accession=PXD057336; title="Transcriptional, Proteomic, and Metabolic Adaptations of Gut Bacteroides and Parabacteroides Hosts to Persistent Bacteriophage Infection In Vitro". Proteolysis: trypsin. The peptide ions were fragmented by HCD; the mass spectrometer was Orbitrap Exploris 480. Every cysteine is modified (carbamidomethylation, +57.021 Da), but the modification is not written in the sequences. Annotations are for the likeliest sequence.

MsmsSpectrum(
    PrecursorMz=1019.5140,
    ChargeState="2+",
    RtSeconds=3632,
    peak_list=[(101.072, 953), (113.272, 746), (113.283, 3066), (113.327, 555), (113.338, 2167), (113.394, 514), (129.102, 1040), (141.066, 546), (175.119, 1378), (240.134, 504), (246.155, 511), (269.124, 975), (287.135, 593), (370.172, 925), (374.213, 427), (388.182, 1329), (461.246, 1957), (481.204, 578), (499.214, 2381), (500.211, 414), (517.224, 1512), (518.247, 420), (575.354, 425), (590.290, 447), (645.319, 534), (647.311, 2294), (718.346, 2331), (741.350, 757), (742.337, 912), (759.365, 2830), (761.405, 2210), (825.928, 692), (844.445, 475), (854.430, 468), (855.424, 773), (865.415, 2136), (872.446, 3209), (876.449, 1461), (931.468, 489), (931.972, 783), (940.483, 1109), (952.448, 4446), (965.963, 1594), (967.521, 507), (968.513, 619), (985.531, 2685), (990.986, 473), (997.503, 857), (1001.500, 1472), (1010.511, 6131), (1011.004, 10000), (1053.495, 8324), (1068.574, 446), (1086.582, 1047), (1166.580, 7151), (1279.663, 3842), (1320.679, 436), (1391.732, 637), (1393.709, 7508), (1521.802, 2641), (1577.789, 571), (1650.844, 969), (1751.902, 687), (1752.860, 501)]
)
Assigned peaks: 175.119 (y(1)), 246.155 (y(2)), 374.213 (y(3)), 461.246 (y(4)), 590.290 (y(5)), 647.311 (y(6)), 718.346 (y(7)), 865.415 (y(8)), 952.448 (y(9)), 1053.495 (y(10)), 1166.580 (y(11)), 1279.663 (y(12)), 1393.709 (y(13)), 1521.802 (y(14)), 761.405 (y(14)^2+), 1650.844 (y(15)), 825.928 (y(15)^2+), 1751.902 (y(16)), 876.449 (y(16)^2+), 940.483 (y(17)^2+), 287.135 (b(3)), 388.182 (b(4)), 517.224 (b(5)), 645.319 (b(6)), 759.365 (b(7)), 872.446 (b(8)), 985.531 (b(9)), 1086.582 (b(10)), 1320.679 (b(12)), 1577.789 (b(15)), 518.247 (y(10)-H2O^2+), 931.468 (y(17)-H2O^2+), 931.972 (y(17)-NH3^2+), 141.066 (b(2)-H2O), 269.124 (b(3)-H2O), 370.172 (b(4)-H2O), 499.214 (b(5)-H2O), 741.350 (b(7)-H2O), 742.337 (b(7)-NH3), 854.430 (b(8)-H2O), 855.424 (b(8)-NH3), 967.521 (b(9)-H2O), 968.513 (b(9)-NH3), 1068.574 (b(10)-H2O), 1010.511 (prec-H2O^2+), 1011.004 (prec-NH3^2+)
Leading candidate: GTQTEKNLLTSFAGESQAR 99%
Mods: none; Elemental formula: C85H140N26O32; Theoretical neutral mass: 2037.0127 Da; Bond coverage: 17 of 18